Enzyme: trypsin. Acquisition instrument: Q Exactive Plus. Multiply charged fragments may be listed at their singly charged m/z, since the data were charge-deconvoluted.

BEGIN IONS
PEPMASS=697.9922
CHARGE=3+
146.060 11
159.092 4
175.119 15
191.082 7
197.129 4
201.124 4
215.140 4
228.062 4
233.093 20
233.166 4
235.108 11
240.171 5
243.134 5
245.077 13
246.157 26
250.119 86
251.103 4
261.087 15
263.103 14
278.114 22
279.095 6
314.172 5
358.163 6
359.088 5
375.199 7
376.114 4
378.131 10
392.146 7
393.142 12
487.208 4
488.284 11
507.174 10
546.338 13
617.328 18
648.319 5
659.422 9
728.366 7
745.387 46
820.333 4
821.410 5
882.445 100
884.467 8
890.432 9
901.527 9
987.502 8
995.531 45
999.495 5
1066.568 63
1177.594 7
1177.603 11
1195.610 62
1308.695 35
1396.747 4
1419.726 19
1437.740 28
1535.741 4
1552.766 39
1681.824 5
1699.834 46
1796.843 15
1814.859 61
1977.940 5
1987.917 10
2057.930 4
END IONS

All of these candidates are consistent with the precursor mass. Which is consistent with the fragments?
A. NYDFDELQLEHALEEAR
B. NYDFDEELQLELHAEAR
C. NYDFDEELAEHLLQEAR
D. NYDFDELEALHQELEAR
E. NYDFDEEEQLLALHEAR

Option D, NYDFDELEALHQELEAR. Ion matches (b and y): 13 for A, 12 for B, 13 for C, 18 for D and 11 for E.

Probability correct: 0.99
Fragment matches: 175.119 = y1 +R; 246.157 = y2 +A; 375.199 = y3 +E; 488.284 = y4 +L; 617.328 = y5 +E; 745.387 = y6 +Q; 882.445 = y7 +H; 995.531 = y8 +L; 1066.568 = y9 +A; 1195.610 = y10 +E; 1308.695 = y11 +L; 1437.740 = y12 +E; 1552.766 = y13 +D; 1699.834 = y14 +F; 1814.859 = y15 +D; 1977.940 = y16 +Y; 278.114 = b2 +NY; 393.142 = b3 +D; 728.366 = y6-NH3; 1177.594 = y10-H2O; 1419.726 = y12-H2O; 1535.741 = y13-NH3; 1681.824 = y14-H2O; 1796.843 = y15-H2O; 261.087 = b2-NH3; 376.114 = b3-NH3; 250.119 = a2; 215.140 = int. EL-CO; 235.108 = int. DF-CO; 243.134 = int. EL; 245.077 = int. DE; 263.103 = int. DF; 314.172 = int. LEA; 358.163 = int. DEL; 378.131 = int. DFD; 392.146 = int. FDE; 487.208 = int. DELE; 507.174 = int. DFDE